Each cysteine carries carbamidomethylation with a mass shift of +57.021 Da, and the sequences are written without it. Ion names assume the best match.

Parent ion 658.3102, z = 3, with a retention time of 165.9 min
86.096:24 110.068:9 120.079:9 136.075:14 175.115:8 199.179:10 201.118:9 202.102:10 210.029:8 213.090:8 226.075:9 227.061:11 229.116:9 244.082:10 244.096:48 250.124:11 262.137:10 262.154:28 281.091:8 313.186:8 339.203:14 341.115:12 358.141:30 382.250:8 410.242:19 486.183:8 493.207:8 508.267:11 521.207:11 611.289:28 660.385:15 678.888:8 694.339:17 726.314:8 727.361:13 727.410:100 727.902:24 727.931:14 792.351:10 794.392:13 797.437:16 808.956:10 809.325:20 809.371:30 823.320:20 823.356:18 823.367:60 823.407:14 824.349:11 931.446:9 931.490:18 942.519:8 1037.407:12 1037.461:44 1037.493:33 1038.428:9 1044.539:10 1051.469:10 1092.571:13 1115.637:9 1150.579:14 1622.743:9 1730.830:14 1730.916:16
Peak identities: y1 175.115; y2 262.154; y5 611.289; y6 726.314; y7 823.356; y9 1051.469; b4 508.267; b6 694.339; b7 809.371; b9 1037.461; b10 1150.579; b7-NH3 792.351; imm(L/I) 86.096; imm(F) 120.079; y7 isotope 824.349
Top hit: RFGFADDLDLPDSFDSR (99%)
PTMs: none; Calculated monoisotopic mass: 1971.8963 Da; Precursor error: +6.3 ppm; Explained intensity: 25%; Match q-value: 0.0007; Protein: Cathepsin B (ctsb.L, Q7ZWX2); Residues: 71-87; Neutral mass: 1971.909 Da; Order not shown by the fragments: R1-F4, A5-D6, S13-D15

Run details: This sample is of Xenopus laevis origin. Enzymatic digestion was performed using trypsin.